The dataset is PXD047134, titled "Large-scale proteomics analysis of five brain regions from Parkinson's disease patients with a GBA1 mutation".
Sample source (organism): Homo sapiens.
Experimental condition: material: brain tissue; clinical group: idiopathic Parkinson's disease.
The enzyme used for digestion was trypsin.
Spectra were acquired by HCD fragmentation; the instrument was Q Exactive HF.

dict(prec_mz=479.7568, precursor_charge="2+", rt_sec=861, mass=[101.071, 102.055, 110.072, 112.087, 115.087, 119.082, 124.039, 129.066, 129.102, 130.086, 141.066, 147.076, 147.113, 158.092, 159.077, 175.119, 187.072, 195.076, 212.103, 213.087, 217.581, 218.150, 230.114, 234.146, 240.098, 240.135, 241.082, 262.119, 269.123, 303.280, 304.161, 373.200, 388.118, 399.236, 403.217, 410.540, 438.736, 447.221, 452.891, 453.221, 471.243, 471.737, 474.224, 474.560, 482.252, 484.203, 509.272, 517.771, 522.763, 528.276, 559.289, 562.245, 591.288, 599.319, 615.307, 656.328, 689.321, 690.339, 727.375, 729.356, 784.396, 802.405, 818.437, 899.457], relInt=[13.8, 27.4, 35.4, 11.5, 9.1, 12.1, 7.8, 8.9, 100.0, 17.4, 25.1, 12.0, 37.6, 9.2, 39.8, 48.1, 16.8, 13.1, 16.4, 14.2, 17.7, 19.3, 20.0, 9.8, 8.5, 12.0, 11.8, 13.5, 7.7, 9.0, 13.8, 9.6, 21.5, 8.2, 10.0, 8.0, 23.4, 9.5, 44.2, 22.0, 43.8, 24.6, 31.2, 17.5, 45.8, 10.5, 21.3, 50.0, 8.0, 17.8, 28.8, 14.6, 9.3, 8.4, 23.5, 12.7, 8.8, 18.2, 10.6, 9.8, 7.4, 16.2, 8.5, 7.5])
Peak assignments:
175.119  y1+
471.243  precursor-NH3++
102.055  Imm-E
528.276  b4+
802.405  y6+
101.071  Imm-Q
656.328  b5+
112.087  Imm-R-NH3
158.092  y1-NH3+
689.321  y5+
399.236  b3+
784.396  b6+
Ranked matches:
1. RLEEQQR (0.85)
Explained intensity: 18% | Cleavages seen: 6 of 6 | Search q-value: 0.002 | Observed mass: 957.499 Da | Peptide ends: one end was not made by the enzyme | Order not shown by the fragments: none